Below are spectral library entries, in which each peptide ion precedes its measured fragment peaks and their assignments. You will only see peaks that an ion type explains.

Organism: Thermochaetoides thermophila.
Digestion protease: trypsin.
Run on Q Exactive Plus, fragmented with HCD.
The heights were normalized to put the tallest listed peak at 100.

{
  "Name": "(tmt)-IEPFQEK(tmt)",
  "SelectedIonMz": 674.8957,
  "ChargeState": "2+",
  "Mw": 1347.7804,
  "Mz": [120.081,217.133,227.102,230.170,245.128,276.134,315.258,343.253,373.185,376.275,439.252,444.301,472.296,502.227,505.318,569.349,615.366,616.351,633.377,665.891,666.390,688.422,716.417,780.444,816.481,844.476,859.494,877.497,945.523,973.517,988.529,1006.540],
  "rel_int": [5,2,1,72,1,1,25,42,3,36,2,18,84,2,17,4,1,4,17,8,12,4,8,9,4,10,2,100,3,11,12,37],
  "ion": ["F immonium","internal PF-CO","internal EP","whole tag","internal PF","internal FQ","a1","b1","internal PFQ","y1","y5^2","a2","b2","internal EPFQ","y2","b3","y3-H2O","y3-NH3","y3","parent-H2O^2","parent-H2O^2 iso1","a4","b4","y4","a5","b5","y5-H2O","y5","a6","b6","y6-H2O","y6"]
}
Confidence in the match: confident, 99%

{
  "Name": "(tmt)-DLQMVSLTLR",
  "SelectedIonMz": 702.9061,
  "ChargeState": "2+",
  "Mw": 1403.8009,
  "Mz": [104.053,112.087,158.092,175.119,187.144,197.128,201.123,215.138,230.170,271.176,284.159,288.203,302.170,345.196,372.223,389.249,430.286,458.280,485.308,502.333,558.345,572.341,586.338,589.366,688.439,693.902,717.379,788.455,816.449,819.475,885.469,903.480,929.523,930.510,947.533,988.567,998.552,1016.566,1043.589,1060.617,1099.600,1117.611,1212.687],
  "rel_int": [8,7,16,99,11,4,4,16,67,24,9,14,5,91,17,8,18,35,4,7,10,6,79,24,22,48,96,11,72,45,32,73,6,6,54,4,19,30,4,100,29,37,9],
  "ion": ["M immonium","R-NH3 immonium","y1-NH3","y1","internal LT-CO","internal LT-H2O","internal SL","internal LT","whole tag","y2-NH3","internal SLT-H2O","y2","internal SLT","b1","y3-NH3","y3","a2","b2","y4-NH3","y4","a3","y5-NH3","b3","y5","y6","parent-H2O^2","b4","a5","b5","y7","b6-H2O","b6","y8-H2O","y8-NH3","y8","a7","b7-H2O","b7","y9-NH3","y9","b8-H2O","b8","b9-H2O"]
}
Confidence in the match: confident, 99%

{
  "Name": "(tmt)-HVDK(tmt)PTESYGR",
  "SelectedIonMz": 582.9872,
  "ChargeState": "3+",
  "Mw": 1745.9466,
  "Mz": [110.071,112.086,136.075,158.092,175.119,215.113,230.169,232.140,339.232,367.228,378.175,466.295,469.794,482.235,568.845,576.985,577.318,581.324,611.275,633.366,641.335,667.874,676.881,690.867,712.327,749.404,758.415,809.376,1166.632,1281.655],
  "rel_int": [10,6,9,10,24,8,100,6,14,45,5,11,31,25,5,19,27,87,7,25,22,11,21,44,6,4,16,46,8,5],
  "ion": ["H immonium","R-NH3 immonium","Y immonium","y1-NH3","y1","y2-NH3","whole tag","y2","a1","b1","y3-NH3","b2","b4^2","y4","b6^2","parent-H2O^3","parent-NH3^3","b3","y5","b7^2","y9^2","b8-H2O^2","b8^2","y10^2","y6","b9-H2O^2","b9^2","y7","y8","y9"]
}
Confidence in the match: confident, 99%

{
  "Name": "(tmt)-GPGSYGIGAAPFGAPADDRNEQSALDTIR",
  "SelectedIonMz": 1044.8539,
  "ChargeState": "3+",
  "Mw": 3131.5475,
  "Mz": [175.119,230.170,259.196,287.191,302.149,373.186,389.250,441.263,500.302,504.277,528.298,651.841,663.363,688.398,691.360,700.840,709.354,748.382,775.433,833.471,842.398,850.913,861.466,886.428,903.491,914.941,918.488,961.527,989.525,993.998,1028.496,1032.560,1037.003,1038.853,1060.561,1072.518,1108.041,1115.537,1129.543,1136.547,1146.570,1179.570,1193.091,1221.604,1258.604,1302.669,1303.137,1315.146,1346.653,1361.704,1364.156,1372.657,1400.670,1401.672,1423.181,1423.683,1432.736,1479.713,1683.787,1684.782,1715.860],
  "rel_int": [36,31,5,25,12,7,86,7,4,6,16,53,8,5,17,5,100,36,8,10,8,14,23,7,14,8,19,8,38,5,8,8,37,28,63,11,7,13,4,26,11,4,5,21,6,6,11,4,5,5,5,51,6,7,6,24,10,13,5,6,6],
  "ion": ["y1","whole tag","a1","b1","internal PFG","internal APFG","y3","b3","a4","y4","b4","y11^2","a5","y6","b5","y12-NH3^2","y12^2","b6","y7","a7","y15-NH3^2","y15^2","b7","y16^2","y8","y17^2","b8","a9","b9","b19^2","y19-NH3^2","a10","y19^2","parent-H2O^3","b10","y20^2","y21^2","b21^2","y10-NH3","y22^2","y10","b22^2","y23^2","y24^2","b24^2","y11","y25^2","b25^2","y26^2","b13","b26-NH3^2","b26^2","y12-NH3","y12-NH3 iso1","b27^2","y28^2","b14","b28^2","y15-NH3","y15-NH3 iso1","b17"]
}
Confidence in the match: confident, 99%